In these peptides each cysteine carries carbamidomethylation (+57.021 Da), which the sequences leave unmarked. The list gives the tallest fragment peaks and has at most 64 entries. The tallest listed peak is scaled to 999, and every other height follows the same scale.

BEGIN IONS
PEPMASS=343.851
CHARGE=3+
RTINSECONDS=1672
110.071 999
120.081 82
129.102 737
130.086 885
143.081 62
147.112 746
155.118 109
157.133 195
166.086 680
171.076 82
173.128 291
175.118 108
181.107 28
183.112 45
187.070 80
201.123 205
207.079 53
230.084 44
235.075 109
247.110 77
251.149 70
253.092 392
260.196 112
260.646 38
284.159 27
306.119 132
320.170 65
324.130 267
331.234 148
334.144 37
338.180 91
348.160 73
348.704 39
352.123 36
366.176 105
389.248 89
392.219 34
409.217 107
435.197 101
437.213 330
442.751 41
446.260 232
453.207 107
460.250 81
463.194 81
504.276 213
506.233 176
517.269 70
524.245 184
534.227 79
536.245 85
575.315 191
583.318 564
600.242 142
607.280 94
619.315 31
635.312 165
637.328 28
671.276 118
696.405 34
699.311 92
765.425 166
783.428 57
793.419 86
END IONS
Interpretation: VM(ox)SLHDAIK (99%)
PTMs: oxidation on M2; Calculated monoisotopic mass: 1028.5325 Da; Matched intensity: 56%; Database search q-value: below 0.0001
Peak labels:
- 110.071: imm H
- 129.102: y1-H2O
- 130.086: y1-NH3
- 147.112: y1
- 183.112: b2-CH4SO
- 247.110: b2
- 260.196: y2
- 324.130: int HDA
- 331.234: y3
- 334.144: b3
- 338.180: precursor-NH3 3+
- 348.160: int M(ox)SL
- 348.704: y6 2+
- 366.176: int LHD
- 392.219: y7 2+
- 437.213: int LHDA
- 446.260: y4
- 453.207: int SLHD
- 583.318: y5
- 635.312: b6-CH4SO
- 696.405: y6
- 699.311: b6
- 765.425: y7-H2O
- 783.428: y7

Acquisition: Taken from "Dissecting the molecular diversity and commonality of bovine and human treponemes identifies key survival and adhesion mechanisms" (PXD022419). Sample details: material: cell pellet. Proteolysis: trypsin. These spectra were measured on Q Exactive.